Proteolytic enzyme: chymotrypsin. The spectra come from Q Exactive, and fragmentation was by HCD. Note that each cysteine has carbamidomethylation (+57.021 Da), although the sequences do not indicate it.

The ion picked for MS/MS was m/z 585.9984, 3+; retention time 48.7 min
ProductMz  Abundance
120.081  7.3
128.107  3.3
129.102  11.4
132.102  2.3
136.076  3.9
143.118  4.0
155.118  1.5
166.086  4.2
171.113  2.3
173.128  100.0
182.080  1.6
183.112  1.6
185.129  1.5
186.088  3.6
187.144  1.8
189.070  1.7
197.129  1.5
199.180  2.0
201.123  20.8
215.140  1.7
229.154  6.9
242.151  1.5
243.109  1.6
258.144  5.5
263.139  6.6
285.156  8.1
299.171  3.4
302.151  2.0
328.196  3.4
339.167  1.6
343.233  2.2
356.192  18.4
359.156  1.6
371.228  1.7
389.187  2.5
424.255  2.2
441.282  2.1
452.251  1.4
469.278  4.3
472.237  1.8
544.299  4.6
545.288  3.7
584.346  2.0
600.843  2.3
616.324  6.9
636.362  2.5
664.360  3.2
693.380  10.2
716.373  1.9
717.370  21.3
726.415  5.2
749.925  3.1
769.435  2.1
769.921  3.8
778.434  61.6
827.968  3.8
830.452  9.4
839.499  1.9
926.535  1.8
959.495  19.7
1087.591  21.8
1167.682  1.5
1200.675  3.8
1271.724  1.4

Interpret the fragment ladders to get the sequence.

The precursor's neutral mass is 1754.973 Da, given m/z 585.9984 and charge 3+.

y series (read from the C-terminus; start 19.018, water plus a proton):
y1 132.102: +113.084 = L/I
y2 229.154: +97.052 = P
y3 389.187: +160.033 = C(+57.02)
y4 545.288: +156.101 = R
y5 616.324: +71.036 = A
y6 717.370: +101.046 = T
y7 830.452: +113.082 = L/I
y8 959.495: +129.043 = E
y9 1087.591: +128.096 = K
y10 1200.675: +113.084 = L/I
The last y ion falls 555.31 short of MH+, which corresponds to a gap that this step does not resolve

b series from the N-terminal end, starting value H+ (1.007):
b2 201.123: +200.116 = a gap, perhaps L/I + S, or T + V
b3 258.144: +57.021 = G
b4 371.228: +113.084 = L/I
b? 926.535: +555.307 = a gap that this step does not resolve

Joining the ladders at b 371.228 and y 1200.675: 185.08 = a gap, perhaps A + N, or G + Q

Partial sequence: [gap 200.116]GL[gap 185.08]LKELTARCPL. Leu and Ile weigh the same, so both are written L.

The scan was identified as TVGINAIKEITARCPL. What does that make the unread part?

The gap of 200.116 is TV, calculated 200.116.
The gap of 185.08 is NA, calculated 185.080.
The whole peptide comes to 1754.971 Da, against 1754.973 measured.

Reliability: secure, 99%
Assignments: 132.102 is y1, 143.118 is internal GI-CO, 171.113 is internal GI, 173.128 is a2, 183.112 is b2-H2O, 185.129 is internal AI, 186.088 is internal NA, 187.144 is internal IT-CO, 197.129 is internal IT-H2O, 201.123 is b2, 215.140 is internal IT, 229.154 is y2, 258.144 is b3, 285.156 is internal GIN, 299.171 is internal INA, 343.233 is a4, 356.192 is internal GINA, 371.228 is b4, 389.187 is y3, 544.299 is y9(2+), 545.288 is y4, 600.843 is y10(2+), 616.324 is y5, 636.362 is y11(2+), 693.380 is y12(2+), 717.370 is y6, 749.925 is y13(2+), 769.435 is y14-H2O(2+), 769.921 is y14-NH3(2+), 778.434 is y14(2+), 827.968 is y15(2+), 830.452 is y7, 926.535 is b9, 959.495 is y8, 1087.591 is y9, 1200.675 is y10